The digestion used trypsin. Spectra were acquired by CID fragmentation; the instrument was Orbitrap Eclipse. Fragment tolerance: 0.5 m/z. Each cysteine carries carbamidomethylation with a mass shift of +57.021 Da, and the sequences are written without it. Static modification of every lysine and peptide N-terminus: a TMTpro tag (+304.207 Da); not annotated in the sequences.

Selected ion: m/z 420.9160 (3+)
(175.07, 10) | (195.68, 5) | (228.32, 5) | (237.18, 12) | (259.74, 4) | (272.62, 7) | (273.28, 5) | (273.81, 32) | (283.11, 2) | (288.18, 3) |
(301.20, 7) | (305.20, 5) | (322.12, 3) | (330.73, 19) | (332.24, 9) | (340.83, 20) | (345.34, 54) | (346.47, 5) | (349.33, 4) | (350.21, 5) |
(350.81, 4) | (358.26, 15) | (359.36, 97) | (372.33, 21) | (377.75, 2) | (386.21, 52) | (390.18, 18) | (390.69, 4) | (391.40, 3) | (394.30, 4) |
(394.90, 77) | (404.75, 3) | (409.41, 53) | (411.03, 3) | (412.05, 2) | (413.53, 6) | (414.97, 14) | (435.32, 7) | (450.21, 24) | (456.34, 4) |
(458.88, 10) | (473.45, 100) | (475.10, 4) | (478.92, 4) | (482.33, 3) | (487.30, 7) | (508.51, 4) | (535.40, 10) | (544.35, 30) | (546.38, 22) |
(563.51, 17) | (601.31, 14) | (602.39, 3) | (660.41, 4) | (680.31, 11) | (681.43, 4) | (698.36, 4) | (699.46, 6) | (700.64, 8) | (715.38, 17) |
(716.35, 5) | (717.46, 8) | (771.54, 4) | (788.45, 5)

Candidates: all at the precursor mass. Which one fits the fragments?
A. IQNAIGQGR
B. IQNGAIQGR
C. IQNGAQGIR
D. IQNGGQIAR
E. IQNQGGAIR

C (IQNGAQGIR).

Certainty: 99%
Explained peaks: y1 = 175.07, y4(2+) = 237.18, b2(2+) = 273.81, y2 = 288.18, y6(2+) = 301.20, b3(2+) = 330.73, y3 = 345.34, y7(2+) = 358.26, b4(2+) = 359.36, a1 = 390.18, b5(2+) = 394.90, parent-18(3+) = 414.97, b6(2+) = 458.88, y4 = 473.45, y5 = 544.35, b2 = 546.38, y6 = 601.31, y6+i = 602.39, b3 = 660.41, y7 = 715.38, y7+i = 716.35, b4 = 717.46, b5 = 788.45